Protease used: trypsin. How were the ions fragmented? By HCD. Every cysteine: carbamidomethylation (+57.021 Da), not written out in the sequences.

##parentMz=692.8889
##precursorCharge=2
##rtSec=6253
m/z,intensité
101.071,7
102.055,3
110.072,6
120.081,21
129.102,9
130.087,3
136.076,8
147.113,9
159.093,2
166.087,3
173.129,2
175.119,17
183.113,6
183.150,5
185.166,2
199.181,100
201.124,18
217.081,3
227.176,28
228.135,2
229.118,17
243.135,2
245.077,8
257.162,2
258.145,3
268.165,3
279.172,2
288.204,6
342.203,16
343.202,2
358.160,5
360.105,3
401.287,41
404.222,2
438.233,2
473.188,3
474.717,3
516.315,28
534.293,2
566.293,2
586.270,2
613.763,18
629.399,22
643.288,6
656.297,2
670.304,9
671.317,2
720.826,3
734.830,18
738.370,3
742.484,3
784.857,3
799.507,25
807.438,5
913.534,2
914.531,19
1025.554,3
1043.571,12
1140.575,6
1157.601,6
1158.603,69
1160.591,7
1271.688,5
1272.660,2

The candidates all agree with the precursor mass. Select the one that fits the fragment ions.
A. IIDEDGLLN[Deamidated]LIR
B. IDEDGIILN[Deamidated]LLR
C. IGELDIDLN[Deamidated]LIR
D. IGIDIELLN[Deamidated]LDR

A

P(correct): 99%
Interpreted peaks: 175.119 = y1 | 288.204 = y2 | 401.287 = y3 | 516.315 = y4 | 629.399 = y5 | 742.484 = y6 | 799.507 = y7 | 914.531 = y8 | 1043.571 = y9 | 1158.603 = y10 | 1271.688 = y11 | 227.176 = b2 | 342.203 = b3 | 586.270 = b5 | 643.288 = b6 | 738.370 = b7-H2O | 199.181 = a2 | 201.124 = internal ID-CO | 217.081 = internal DE-CO | 229.118 = internal ID | 245.077 = internal DE | 358.160 = internal IDE | 360.105 = internal DED | 473.188 = internal IDED | 102.055 = immonium E